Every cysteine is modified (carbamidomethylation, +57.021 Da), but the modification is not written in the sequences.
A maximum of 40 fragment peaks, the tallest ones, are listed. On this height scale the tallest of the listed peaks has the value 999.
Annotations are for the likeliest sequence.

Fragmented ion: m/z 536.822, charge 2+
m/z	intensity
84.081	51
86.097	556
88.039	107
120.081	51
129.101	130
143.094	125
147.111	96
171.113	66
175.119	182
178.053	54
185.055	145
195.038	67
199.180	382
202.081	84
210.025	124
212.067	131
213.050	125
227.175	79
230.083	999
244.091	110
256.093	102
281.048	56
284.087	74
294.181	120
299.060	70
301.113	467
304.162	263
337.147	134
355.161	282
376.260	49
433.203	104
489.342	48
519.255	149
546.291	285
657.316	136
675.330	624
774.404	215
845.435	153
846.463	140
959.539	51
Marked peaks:
ion	m/z
y1+ +K	147.111
y3+ +TK	376.260
y4+ +L	489.342
y8+	846.463
y9+ +L	959.539
b2+ +IL	227.175
y1-H2O+	129.101
a2+	199.180
imm(K-NH3)	84.081
imm(L/I)	86.097
Candidates:
- ILGNGELTKK | very strong, 99%
Molecular formula: C47H85N13O15
Monoisotopic mass: 1071.6288 Da
Cleavages seen: 5 of 9
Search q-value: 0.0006
Apparently also in the isolation window: DNAVELEER, 2+, precursor 537.76. Ions: y1+ 175.119, b3+ 301.113, y2+ 304.162, y3+ 433.203, y5+ 675.330, y7+ 845.435

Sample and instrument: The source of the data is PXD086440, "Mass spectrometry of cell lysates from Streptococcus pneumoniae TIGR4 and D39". Species in the dataset: Streptococcus pneumoniae TIGR4 and Streptococcus pneumoniae D39. Cleavage enzyme: trypsin. Data acquired on Q Exactive HF.